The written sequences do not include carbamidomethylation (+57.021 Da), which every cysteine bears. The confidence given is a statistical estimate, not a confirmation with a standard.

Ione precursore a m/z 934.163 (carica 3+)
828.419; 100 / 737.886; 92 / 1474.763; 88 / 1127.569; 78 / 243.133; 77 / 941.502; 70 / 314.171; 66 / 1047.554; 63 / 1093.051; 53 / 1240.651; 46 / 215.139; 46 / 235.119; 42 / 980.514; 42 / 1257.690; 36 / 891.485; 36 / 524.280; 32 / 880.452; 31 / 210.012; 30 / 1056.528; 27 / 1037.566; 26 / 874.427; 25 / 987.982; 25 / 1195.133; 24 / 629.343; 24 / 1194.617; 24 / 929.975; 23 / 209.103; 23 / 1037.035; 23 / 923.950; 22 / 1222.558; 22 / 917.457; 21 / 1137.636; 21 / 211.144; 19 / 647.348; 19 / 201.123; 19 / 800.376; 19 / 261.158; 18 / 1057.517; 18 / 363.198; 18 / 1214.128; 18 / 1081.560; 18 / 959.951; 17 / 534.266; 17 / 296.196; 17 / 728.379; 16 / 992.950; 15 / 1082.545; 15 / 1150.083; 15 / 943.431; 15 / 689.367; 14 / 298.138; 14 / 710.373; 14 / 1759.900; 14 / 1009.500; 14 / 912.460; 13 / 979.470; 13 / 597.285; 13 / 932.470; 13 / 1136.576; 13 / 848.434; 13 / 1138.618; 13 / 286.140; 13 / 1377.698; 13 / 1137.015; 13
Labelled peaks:
828.419	y8
941.502	y9 +L
1056.528	y10 +D
1127.569	y11 +A
1240.651	y12 +I
1377.698	y13 +H
689.367	y13^2
1474.763	y14 +P
737.886	y14^2
1759.900	y17 +GLD
880.452	y17^2
929.975	y18^2 +V
980.514	y19^2 +T
1194.617	y23^2
243.133	b2 +IE
314.171	b3 +A
728.379	b7
597.285	b6-H2O
710.373	b7-H2O
215.139	a2
201.123	int SL
211.144	int LP
235.119	int PH
286.140	int AVD
534.266	int PHIAD
647.348	int PHIADL
Match: IEAVDSLLTVGLDPHIADLPSPATAER (99%)
Theoretical neutral mass: 2799.4654 Da
Bond coverage: 14 of 26
From protein: Orotidine 5'-phosphate decarboxylase (TGGT1_259690, S7UY68)
Species: Toxoplasma gondii
Stretches of unproven order: I1-E2, D5-L7, G11-D13, P20-R27

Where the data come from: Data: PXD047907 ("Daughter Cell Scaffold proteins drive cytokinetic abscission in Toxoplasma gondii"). Source organism: Toxoplasma gondii GT1. The sample: material: tachyzoites. Cleaved with trypsin. Acquired on Q Exactive.